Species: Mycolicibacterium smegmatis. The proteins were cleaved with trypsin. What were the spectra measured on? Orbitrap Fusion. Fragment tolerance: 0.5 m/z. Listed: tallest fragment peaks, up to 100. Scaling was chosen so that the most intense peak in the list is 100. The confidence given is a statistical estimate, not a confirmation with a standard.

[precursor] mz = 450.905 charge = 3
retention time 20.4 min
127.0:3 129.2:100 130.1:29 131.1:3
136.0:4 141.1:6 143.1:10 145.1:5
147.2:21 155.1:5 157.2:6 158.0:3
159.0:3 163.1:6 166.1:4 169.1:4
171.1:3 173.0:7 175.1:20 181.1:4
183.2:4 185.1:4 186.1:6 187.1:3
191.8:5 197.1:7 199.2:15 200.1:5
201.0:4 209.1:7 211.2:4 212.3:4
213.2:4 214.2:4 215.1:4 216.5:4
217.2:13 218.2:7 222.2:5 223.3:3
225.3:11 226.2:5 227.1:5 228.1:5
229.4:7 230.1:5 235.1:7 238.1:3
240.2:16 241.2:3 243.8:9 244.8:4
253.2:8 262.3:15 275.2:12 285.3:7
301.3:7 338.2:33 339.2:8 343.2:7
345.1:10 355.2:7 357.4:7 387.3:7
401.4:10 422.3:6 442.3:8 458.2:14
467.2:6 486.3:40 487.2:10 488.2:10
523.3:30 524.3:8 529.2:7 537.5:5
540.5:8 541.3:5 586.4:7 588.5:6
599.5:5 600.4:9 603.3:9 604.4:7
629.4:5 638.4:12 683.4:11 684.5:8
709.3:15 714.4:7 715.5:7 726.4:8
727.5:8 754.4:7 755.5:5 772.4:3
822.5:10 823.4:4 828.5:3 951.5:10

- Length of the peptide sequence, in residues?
  Length: 12 residues.

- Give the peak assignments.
  338.2 (y2), 523.3 (y4), 175.1 (y1), 709.3 (y6), 262.3 (y4++), 638.4 (y5), 275.2 (y7+++), 951.5 (y8), 143.1 (b2), 822.5 (y7), 524.3 (y4 13C), 529.2 (b5), 157.2 (y1-H2O), 823.4 (y7 13C), 136.0 (immonium Y)

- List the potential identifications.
  AAEKEIADGKYR
Confidence in the match: 0.99
Competing matches: none